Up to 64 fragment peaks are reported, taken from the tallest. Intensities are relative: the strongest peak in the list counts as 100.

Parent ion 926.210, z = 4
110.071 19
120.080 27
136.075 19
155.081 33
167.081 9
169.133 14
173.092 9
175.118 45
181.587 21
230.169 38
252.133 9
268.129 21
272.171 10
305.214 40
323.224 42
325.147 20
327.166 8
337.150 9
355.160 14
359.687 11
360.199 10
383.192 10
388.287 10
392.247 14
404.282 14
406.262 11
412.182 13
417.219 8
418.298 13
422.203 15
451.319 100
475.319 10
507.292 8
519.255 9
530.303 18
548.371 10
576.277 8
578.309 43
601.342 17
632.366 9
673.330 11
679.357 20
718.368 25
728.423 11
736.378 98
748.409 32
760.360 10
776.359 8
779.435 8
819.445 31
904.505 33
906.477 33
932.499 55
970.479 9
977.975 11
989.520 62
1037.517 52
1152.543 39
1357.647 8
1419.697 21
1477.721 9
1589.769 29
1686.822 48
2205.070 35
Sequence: (tmtpro)-SGETGPVGP(ox)P(ox)GSPGPPGPPGPPGP(ox)GIDMSAFAGLGQR, probability 0.10 or (tmtpro)-SGETGPVGPPGSP(ox)GP(ox)PGPPGPPGP(ox)GIDMSAFAGLGQR, probability 0.10 or (tmtpro)-SGETGPVGPP(ox)GSPGP(ox)PGPPGPPGP(ox)GIDMSAFAGLGQR, probability 0.10 or (tmtpro)-SGETGPVGP(ox)PGSPGPP(ox)GPPGPPGP(ox)GIDMSAFAGLGQR, probability 0.10
Precursor neutral mass: 3700.811 Da
Matched peaks, taking the likeliest candidate:
Imm-F: 120.080
int(GP): 155.081
y1: 175.118
int(PGP): 252.133
int(PGP(ox)): 268.129
whole tag: 305.214
int(PGP(ox)G): 325.147
int(P(ox)GSP): 355.160
y3: 360.199
int(VGP(ox)P(ox)): 383.192
b1: 392.247
int(P(ox)GSPG): 412.182
int(PPGP(ox)G): 422.203
int(PGPPGP(ox)): 519.255
y5: 530.303
b3: 578.309
y6: 601.342
b4: 679.357
b5: 736.378
y7: 748.409
y8: 819.445
a7: 904.505
y9: 906.477
b7: 932.499
b8: 989.520
y10: 1037.517
y11: 1152.543
y16: 1589.769
y17: 1686.822

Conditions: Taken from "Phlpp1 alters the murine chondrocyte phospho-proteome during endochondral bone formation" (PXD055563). Organism of origin: Mus musculus. The sample: material: chondrocytes; extract: total protein (unenriched); fraction: 02. Proteins were subjected to digestion with trypsin. Measurements were performed with Orbitrap Fusion Lumos as the instrument.